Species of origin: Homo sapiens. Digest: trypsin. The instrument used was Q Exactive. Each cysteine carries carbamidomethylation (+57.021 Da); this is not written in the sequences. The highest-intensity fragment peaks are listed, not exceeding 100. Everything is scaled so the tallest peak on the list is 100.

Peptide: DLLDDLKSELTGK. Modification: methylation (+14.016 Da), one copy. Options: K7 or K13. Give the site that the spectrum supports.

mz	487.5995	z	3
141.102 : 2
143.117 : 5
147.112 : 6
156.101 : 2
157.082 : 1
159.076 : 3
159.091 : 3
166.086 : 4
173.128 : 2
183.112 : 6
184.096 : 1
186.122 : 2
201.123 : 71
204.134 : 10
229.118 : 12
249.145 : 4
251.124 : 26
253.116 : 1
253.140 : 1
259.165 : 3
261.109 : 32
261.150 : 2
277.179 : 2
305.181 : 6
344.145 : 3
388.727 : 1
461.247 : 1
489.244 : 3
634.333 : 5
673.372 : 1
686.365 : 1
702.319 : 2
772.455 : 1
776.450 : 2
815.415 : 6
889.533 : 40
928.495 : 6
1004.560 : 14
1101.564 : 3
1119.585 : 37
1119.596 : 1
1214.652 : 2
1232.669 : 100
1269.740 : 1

The modification sits at K7, so the peptide is DLLDDLK(me)SELTGK. y1 at 147.112, y2 at 204.134 and y3 at 305.181: consistent with K7, not with K13.

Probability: 90%
Peaks accounted for:
147.112 y1
159.076 internal-TG
186.122 y2-H2O
201.123 a2
204.134 y2
229.118 b2
305.181 y3
344.145 internal-LDD
388.727 y7²⁺
634.333 y6
776.450 y7
889.533 y8
1004.560 y9
1119.585 y10
1214.652 y11-H2O
1232.669 y11